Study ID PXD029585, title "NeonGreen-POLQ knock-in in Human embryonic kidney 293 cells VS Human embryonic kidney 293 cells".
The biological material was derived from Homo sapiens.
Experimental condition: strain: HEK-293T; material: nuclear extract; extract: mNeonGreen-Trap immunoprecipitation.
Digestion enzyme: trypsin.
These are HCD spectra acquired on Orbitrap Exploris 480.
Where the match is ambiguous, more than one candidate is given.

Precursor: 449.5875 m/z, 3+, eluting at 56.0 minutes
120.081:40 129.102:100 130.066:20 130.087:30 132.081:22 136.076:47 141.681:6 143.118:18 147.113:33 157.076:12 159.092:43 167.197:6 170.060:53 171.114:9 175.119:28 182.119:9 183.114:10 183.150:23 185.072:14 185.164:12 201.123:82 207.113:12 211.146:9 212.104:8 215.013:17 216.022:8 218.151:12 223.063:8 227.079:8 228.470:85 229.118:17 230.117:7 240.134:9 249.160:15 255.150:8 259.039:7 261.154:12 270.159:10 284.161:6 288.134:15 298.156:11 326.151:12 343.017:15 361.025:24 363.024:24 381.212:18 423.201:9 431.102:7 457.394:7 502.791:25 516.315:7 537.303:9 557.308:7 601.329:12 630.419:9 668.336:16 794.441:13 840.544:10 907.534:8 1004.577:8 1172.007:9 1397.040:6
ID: WGVPIEKIYNK (confidence 0.99)
Modified residues: none | Calculated monoisotopic mass: 1345.7394 Da | Share of listed intensity explained: 28% | Protein match: DNA topoisomerase 1 (TOP1, P11387) | Residues: 736-746 | Taxon: Homo sapiens | Measured neutral mass: 1345.741 Da | Order not fixed by the main ion series: W1-V3, P4-I5, E6-K7, I8-Y9
Peak labels:
mz,ion
129.102,y1-18
130.087,y1-17
136.076,Imm-Y
147.113,y1
159.092,Imm-W
261.154,y2
502.791,y8^2
537.303,y4
794.441,y6
1004.577,y8